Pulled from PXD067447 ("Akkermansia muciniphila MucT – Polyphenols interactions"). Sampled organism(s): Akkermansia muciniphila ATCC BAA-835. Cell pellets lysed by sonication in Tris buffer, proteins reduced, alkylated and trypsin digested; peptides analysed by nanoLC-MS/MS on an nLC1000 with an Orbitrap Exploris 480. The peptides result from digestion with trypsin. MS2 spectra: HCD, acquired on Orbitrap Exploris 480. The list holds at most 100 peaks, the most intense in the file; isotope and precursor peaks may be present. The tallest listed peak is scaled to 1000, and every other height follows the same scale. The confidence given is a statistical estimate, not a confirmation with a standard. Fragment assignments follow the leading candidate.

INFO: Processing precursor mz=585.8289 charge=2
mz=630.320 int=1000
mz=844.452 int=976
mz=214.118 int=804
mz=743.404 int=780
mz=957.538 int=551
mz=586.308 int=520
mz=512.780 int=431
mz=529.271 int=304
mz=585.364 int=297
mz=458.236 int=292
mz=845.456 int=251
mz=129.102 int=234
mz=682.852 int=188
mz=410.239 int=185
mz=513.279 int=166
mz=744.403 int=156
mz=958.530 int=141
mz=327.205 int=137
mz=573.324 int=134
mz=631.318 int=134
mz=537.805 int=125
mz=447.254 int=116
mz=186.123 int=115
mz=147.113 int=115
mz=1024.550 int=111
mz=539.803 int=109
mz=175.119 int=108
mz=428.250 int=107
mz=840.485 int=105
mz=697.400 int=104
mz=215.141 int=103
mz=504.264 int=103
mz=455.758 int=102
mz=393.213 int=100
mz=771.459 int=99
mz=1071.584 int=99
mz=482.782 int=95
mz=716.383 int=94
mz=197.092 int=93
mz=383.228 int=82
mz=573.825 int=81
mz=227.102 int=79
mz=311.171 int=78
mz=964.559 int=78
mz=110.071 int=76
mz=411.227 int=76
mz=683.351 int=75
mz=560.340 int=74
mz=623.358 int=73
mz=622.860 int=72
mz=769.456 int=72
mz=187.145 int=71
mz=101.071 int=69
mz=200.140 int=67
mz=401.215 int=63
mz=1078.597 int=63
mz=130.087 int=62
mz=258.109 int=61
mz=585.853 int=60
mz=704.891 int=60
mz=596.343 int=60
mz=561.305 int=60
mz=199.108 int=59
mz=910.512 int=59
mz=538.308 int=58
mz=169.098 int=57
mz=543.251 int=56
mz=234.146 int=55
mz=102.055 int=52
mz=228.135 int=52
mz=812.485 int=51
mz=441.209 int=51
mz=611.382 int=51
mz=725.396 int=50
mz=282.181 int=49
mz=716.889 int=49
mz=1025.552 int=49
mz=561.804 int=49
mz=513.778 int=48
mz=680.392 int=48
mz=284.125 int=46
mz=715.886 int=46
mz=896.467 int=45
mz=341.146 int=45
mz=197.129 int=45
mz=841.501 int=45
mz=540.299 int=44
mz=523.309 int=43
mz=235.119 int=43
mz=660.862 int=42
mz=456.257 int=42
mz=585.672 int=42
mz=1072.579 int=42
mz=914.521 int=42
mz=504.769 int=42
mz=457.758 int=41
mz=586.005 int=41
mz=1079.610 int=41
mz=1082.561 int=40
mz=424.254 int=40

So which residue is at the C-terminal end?
Arginine, written R.

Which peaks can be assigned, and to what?
y6 = 630.320, y8 = 844.452, b2 = 214.118, y7 = 743.404, y9 = 957.538, y5 = 529.271, y4 = 458.236, y8 13C = 845.456, b4-H2O = 410.239, y7 13C = 744.403, b3 = 327.205, y6 13C = 631.318, a2 = 186.123, y1 = 175.119, b4 = 428.250, internal-LT = 215.141, y10 = 1071.584, b2-NH3 = 197.092, internal-PE = 227.102, b4-NH3 = 411.227, internal-LT-CO = 187.145, y3 = 401.215, internal-PE-CO = 199.108, imm(E) = 102.055, internal-NL = 228.135, y4-NH3 = 441.209, y7-H2O = 725.396, internal-GPE = 284.125, internal-LT-H2O = 197.129, y10 13C = 1072.579

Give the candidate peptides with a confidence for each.
VNLTITAGPER (high)
Probably co-isolated: KAVRPTEQNPEGGIQEINGPIHISNVK, charge 5, m/z 585.92; its peaks: y1 = 147.113, b2 = 200.140, y4 = 447.254, y5 = 560.340, y6 = 697.400, b8 = 910.512, y9 = 964.559, b9 = 1024.550, y10 = 1078.597